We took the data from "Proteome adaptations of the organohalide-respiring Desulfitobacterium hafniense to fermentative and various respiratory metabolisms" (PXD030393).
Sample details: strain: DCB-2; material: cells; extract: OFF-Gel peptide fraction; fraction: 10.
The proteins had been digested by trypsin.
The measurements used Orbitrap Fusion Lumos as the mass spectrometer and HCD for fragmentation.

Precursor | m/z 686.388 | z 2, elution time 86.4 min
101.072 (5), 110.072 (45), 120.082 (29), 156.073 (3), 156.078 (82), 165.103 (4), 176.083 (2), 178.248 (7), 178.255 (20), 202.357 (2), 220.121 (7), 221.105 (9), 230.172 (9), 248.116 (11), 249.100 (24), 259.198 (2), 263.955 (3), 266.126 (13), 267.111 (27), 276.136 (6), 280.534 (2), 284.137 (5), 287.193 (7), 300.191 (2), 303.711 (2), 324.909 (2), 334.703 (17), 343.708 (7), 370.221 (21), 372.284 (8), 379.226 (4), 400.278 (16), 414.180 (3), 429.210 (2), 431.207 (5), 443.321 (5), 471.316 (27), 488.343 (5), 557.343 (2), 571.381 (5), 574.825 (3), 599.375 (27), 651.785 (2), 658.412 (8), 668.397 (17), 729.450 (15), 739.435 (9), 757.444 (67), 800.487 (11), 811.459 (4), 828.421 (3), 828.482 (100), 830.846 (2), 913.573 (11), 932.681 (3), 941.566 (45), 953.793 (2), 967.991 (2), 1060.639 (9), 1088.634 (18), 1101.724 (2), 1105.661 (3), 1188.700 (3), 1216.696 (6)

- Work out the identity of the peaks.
  y1 156.078
y2 284.137
y3 431.207
b1 287.193
b2 400.278
b3 471.316
b4 599.375
b6 757.444
b7 828.482
b8 941.566
b9 1088.634
b10 1216.696
y2-H2O 266.126
y2-NH3 267.111
y3-NH3 414.180
b5-H2O 668.397
b6-H2O 739.435
b7-NH3 811.459
a1 259.198
a2 372.284
a3 443.321
a4 571.381
a6 729.450
a7 800.487
a8 913.573
a9 1060.639
a10 1188.700
int. FQ 276.136
imm Q 101.072
imm H 110.072
imm F 120.082
intact tag 230.172

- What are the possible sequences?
  * [+229.1629]-GLAQSAALFQH [99%]

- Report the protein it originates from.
  N(6)-L-threonylcarbamoyladenine synthase (Dhaf_3503, B8FQ60), residues 41 to 51.